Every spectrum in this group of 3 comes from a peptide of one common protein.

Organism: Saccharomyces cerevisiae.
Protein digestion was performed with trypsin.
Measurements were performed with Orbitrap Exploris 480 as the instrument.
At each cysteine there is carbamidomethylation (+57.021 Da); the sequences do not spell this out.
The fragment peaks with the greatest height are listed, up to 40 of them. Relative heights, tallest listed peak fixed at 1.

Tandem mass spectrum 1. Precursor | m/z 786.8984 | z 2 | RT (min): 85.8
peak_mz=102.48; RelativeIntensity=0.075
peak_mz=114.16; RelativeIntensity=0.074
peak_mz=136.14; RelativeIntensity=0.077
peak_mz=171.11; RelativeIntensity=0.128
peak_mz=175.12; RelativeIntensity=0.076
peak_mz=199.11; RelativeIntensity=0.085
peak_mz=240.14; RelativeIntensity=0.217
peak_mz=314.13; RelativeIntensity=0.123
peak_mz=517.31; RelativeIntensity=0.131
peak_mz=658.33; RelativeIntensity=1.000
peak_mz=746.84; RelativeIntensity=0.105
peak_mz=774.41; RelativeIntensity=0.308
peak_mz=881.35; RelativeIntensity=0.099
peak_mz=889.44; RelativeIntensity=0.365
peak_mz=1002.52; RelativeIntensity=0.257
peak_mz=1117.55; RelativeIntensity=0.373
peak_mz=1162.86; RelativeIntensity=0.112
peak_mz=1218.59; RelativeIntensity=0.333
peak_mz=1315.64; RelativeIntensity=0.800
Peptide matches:
  GTVPTDLDQETGLAR [0.99]
Matched peaks:
658.33: y12^2
1315.64: y12
1117.55: y10
889.44: y8
1218.59: y11
774.41: y7
1002.52: y9
240.14: b3-H2O
517.31: y5
171.11: GL internal
314.13: PTD internal
199.11: PT internal
175.12: y1

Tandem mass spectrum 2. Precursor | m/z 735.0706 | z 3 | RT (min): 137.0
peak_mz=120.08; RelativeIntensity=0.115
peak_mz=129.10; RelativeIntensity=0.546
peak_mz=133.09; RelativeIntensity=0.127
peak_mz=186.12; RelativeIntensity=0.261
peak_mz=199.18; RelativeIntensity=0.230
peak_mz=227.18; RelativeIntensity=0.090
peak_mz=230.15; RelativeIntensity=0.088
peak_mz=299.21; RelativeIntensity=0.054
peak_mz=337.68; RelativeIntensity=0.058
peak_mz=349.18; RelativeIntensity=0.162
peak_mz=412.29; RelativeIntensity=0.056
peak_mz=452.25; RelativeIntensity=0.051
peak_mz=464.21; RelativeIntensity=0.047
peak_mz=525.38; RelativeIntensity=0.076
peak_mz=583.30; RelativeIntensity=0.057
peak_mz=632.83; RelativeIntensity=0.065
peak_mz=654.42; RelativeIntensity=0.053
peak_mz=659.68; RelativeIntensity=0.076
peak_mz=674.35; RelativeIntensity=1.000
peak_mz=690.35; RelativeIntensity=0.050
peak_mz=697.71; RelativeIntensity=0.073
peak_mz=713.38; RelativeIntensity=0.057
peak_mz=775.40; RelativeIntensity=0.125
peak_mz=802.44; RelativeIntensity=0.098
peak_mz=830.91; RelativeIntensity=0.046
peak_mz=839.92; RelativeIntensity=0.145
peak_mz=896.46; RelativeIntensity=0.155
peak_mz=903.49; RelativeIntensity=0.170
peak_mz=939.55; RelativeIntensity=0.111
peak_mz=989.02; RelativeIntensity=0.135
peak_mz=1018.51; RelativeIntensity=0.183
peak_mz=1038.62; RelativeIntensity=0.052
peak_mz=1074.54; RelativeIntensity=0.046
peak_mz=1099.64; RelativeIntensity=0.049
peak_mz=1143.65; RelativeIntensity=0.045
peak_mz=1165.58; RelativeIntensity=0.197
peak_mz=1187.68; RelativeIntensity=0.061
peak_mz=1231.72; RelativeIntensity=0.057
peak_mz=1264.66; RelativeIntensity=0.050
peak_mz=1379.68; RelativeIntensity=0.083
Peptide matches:
  LLGKLEGIDVFDTKPLDSSR [0.99]
Matched peaks:
674.35: y6
186.12: GK internal
199.18: a2
1165.58: y10
1018.51: y9
903.49: y8
349.18: y3
896.46: y16^2
839.92: y15^2
989.02: y18^2
775.40: y14^2
120.08: imm. F
939.55: b9
802.44: y7
227.18: b2
230.15: TK internal
1379.68: y12
525.38: b5
659.68: y18^3
632.83: y11^2
337.68: y6^2
583.30: y10^2
412.29: b4
299.21: LGK internal
654.42: b6
1038.62: b10
452.25: y8^2
1264.66: y11
690.35: y12^2
464.21: y4
830.91: y15-H2O^2

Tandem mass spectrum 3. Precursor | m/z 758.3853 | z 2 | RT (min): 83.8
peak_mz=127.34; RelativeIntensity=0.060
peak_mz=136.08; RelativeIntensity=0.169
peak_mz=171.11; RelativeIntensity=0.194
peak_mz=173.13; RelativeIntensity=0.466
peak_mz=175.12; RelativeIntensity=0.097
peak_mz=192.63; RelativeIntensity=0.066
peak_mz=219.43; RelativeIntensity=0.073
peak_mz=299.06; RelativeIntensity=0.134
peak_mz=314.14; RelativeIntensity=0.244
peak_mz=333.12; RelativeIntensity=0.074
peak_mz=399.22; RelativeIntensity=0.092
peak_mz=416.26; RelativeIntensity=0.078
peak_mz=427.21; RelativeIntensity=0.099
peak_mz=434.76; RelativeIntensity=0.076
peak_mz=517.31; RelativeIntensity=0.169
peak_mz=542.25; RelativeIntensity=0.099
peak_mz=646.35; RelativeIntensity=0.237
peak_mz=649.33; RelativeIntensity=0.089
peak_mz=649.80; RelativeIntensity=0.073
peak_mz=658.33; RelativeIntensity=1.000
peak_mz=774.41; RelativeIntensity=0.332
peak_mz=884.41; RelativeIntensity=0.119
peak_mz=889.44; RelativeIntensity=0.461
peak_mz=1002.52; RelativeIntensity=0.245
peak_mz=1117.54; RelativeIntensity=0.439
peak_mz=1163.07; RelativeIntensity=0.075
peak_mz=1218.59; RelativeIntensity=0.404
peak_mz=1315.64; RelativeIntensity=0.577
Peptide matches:
  TVPTDLDQETGLAR [0.99]
Matched peaks:
658.33: y12^2
1315.64: y12
173.13: a2
889.44: y8
1117.54: y10
1218.59: y11
774.41: y7
1002.52: y9
314.14: PTD internal
646.35: y6
171.11: GL internal
517.31: y5
542.25: PTDLD internal
175.12: y1
399.22: b4
416.26: y4

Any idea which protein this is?
Cytochrome c oxidase subunit 4, mitochondrial (COX4, P04037).

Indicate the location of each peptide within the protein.
GTVPTDLDQETGLAR (54-68), TVPTDLDQETGLAR (55-68), LLGKLEGIDVFDTKPLDSSR (71-90).

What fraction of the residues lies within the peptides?
23% (35 of 155 residues).